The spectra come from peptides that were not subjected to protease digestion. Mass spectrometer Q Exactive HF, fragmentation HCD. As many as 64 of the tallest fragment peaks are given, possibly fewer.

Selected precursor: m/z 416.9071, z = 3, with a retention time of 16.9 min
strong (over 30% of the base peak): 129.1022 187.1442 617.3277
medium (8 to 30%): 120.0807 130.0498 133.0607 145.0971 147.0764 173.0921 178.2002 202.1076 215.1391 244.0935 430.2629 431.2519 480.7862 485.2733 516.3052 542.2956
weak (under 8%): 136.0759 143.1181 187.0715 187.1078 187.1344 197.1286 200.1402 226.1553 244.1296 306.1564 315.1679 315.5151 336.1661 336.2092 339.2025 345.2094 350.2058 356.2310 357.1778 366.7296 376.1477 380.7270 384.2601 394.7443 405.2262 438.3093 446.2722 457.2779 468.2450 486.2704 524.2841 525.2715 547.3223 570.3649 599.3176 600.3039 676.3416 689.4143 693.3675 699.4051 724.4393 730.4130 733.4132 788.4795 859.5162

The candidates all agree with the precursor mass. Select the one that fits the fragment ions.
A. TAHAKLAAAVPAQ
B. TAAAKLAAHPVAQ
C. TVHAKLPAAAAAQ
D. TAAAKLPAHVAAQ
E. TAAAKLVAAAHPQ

The answer is TAAAKLPAHVAAQ, option D. A count of matched b and y ions gives 5 for A, 6 for B, 4 for C, 10 for D and 5 for E.

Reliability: 0.99
Fragment ions:
* 147.08 = y1+ +Q
* 525.27 = y5+
* 693.37 = y7+ +PA
* 173.09 = b2+ +TA
* 244.13 = b3+ +A
* 315.17 = b4+ +A
* 724.44 = b8+
* 431.25 = b9++ +H
* 480.79 = b10++ +V
* 516.31 = b11++ +A
* 130.05 = y1-NH3+
* 676.34 = y7-NH3+
* 145.10 = a2+
* 306.16 = PAH internal
* 384.26 = AAKL internal
* 405.23 = PAHV internal